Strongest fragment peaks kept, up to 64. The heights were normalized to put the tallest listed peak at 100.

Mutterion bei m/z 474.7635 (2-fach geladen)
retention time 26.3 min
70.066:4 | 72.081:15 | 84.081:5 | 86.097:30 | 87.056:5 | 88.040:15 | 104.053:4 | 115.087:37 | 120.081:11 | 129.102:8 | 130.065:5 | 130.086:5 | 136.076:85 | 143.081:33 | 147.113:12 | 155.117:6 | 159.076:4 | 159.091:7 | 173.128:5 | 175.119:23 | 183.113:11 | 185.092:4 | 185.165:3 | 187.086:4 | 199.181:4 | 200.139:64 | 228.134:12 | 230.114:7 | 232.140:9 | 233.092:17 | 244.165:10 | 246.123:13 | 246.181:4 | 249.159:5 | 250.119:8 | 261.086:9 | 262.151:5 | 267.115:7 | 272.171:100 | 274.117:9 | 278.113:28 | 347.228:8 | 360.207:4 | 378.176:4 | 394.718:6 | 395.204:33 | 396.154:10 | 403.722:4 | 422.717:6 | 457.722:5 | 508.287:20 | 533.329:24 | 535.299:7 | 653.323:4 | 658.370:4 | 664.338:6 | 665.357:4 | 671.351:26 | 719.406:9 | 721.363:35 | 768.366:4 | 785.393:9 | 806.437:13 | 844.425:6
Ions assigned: 147.11 -> y1; 246.18 -> y2; 347.23 -> y3; 533.33 -> y5; 719.41 -> y6; 360.21 -> y6(2+); 806.44 -> y7; 403.72 -> y7(2+); 143.08 -> b2; 230.11 -> b3; 129.10 -> y1-H2O; 130.09 -> y1-NH3; 394.72 -> y7-H2O(2+); 115.09 -> a2; 72.08 -> imm. V; 84.08 -> imm. K-NH3; 159.09 -> imm. W
Proposed peptide: AASWSVTVK - 99%
Modifications: none
Elemental formula: C43H69N11O13
Mass error: +5.1 ppm
Matched intensity: 22%
Cleavages seen: 6 of 8
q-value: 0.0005
Species: Psylliodes chrysocephalus
Order not fixed by the main ion series: S5-V6
Another precursor seems to contribute: YNYLYGR (2+), giving 175.12 -> y1; 232.14 -> y2; 278.11 -> b2; 395.20 -> y3; 508.29 -> y4; 671.35 -> y5; 785.39 -> y6

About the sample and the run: The biological material was derived from Psylliodes chrysocephalus. The sample: material: whole body, adult females (pool of 4). Proteins were proteolysed with trypsin. MS/MS on Q Exactive, fragmentation by HCD.